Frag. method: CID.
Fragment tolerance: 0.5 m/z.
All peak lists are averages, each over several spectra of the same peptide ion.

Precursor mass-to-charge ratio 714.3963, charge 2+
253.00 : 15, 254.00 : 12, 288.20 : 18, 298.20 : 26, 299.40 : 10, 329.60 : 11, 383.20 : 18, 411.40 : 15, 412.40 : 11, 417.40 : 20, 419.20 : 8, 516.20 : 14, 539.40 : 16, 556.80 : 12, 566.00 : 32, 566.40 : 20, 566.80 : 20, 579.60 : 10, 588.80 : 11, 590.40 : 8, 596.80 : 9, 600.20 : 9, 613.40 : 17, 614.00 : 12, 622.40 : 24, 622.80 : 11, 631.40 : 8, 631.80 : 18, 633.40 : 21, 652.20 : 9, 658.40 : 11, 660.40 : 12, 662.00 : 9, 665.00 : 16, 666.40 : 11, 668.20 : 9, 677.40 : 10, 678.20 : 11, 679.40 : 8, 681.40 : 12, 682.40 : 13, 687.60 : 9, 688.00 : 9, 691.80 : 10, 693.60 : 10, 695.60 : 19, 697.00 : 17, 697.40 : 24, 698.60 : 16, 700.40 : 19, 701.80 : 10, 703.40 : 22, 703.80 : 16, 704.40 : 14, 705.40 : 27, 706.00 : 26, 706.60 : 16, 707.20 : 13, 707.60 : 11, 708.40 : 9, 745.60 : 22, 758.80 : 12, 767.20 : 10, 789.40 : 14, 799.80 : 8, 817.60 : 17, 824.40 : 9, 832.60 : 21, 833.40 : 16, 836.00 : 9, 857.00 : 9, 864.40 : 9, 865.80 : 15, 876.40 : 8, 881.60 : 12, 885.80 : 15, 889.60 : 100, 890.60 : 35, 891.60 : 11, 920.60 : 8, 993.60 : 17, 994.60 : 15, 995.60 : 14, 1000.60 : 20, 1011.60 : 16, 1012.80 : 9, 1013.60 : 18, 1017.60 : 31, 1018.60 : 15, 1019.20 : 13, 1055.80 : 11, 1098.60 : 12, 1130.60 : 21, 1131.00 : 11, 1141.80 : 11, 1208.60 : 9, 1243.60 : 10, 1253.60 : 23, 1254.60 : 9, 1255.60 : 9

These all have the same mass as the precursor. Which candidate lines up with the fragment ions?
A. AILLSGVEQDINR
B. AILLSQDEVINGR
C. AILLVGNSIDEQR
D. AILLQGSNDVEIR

D

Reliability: very high
Peak labels: y(2) (288.20), b(3) (298.20), b(4) (411.40), y(3) (417.40), b(5) (539.40), y(10)++ (566.00), y(5) (631.40), y(6) (745.60), y(7) (832.60), y(8) (889.60), y(8) M+1 (890.60), b(10)-H2O (993.60), b(10) (1011.60), y(9) (1017.60), y(9) M+1 (1018.60), y(10) (1130.60), y(11) (1243.60)